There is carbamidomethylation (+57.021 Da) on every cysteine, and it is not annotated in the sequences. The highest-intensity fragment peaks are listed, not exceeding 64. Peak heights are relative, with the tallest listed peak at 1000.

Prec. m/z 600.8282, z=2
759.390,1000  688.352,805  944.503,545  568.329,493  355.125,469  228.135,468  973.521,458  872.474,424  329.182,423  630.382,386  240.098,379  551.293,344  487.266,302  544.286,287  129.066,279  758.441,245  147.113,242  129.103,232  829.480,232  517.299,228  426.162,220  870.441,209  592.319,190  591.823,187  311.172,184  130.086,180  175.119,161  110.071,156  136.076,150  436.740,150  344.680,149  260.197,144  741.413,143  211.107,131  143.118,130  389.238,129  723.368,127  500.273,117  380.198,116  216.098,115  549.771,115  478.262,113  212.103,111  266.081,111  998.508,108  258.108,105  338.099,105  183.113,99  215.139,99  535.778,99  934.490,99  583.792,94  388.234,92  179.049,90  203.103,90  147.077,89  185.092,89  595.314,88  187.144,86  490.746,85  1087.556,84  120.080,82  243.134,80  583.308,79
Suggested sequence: LNTLAHYNVR
Certainty: moderate, 65%
Runners-up: INTLAHYNVR (very low, 30%)
The sequence fits with Ile and with Leu.
Labelled peaks (best match):
110.071: Imm-H
136.076: Imm-Y
175.119: y1
187.144: int(TL-CO)
211.107: b2-NH3
215.139: int(TL)
216.098: int(NT)
228.135: b2
311.172: b3-H2O
329.182: b3
344.680: y5++
380.198: y6++
388.234: y3
436.740: y7++
478.262: y8-H2O++
487.266: y8++
535.778: y9-NH3++
544.286: y9++
551.293: y4
591.823: p-H2O++
592.319: p-NH3++
688.352: y5
759.390: y6
872.474: y7
973.521: y8
1087.556: y9
Probable second peptide in the scan: EQDAQIQELK (2+), giving y1 147.113, b2 258.108, y2 260.197, y3 389.238, y4 517.299, y5 630.382, y6 758.441, y7 829.480, y8 944.503

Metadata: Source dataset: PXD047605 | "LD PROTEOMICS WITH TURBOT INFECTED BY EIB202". The sample material stems from Scophthalmus maximus. Conditions of this sample: material: liver lipid droplets; time: 48 hours post-injection; treatment: PBS injection (control). The enzyme used for digestion was trypsin. The fragmentation method was HCD, and the measurements were made on Q Exactive HF.